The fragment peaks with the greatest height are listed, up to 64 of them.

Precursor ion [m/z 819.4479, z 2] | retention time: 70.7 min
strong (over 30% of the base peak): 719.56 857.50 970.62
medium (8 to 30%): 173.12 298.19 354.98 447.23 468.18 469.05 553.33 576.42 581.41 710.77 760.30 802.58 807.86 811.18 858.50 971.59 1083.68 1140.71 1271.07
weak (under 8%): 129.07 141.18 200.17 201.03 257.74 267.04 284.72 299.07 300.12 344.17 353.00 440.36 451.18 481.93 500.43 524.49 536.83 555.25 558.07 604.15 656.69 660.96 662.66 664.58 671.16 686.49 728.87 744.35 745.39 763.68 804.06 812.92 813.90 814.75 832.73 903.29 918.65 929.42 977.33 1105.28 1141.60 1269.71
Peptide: TVPAEGILPALESGQR
Estimated probability: 99%
Not ruled out: -
Mods: none; Chemical formula: C71H120N20O24; Monoisotopic mass: 1636.8784 Da; Precursor error: +1.7 ppm; Bond coverage: 10 of 15; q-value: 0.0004; Protein's organism: Methylorubrum extorquens; Measured neutral mass: 1636.881 Da; Stretches of unproven order: T1-V2, A10-L11, S13-R16
Matched peaks:
| m/z | ion |
|---|---|
| 173.12 | a2 |
| 298.19 | b3 |
| 447.23 | y4 |
| 555.25 | b6 |
| 576.42 | y5 |
| 719.56 | y14++ |
| 760.30 | y7 |
| 857.50 | y8 |
| 858.50 | y8 iso1 |
| 970.62 | y9 |
| 971.59 | y9 iso1 |
| 1083.68 | y10 |
| 1140.71 | y11 |
| 1141.60 | y11 iso1 |
| 1269.71 | y12 |

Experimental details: This sample is of Methylorubrum extorquens PA1 origin. enzyme=trypsin. The instrument was Orbitrap Fusion, and the fragmentation method was HCD. The fragment scans are low resolution (about ±0.5 m/z).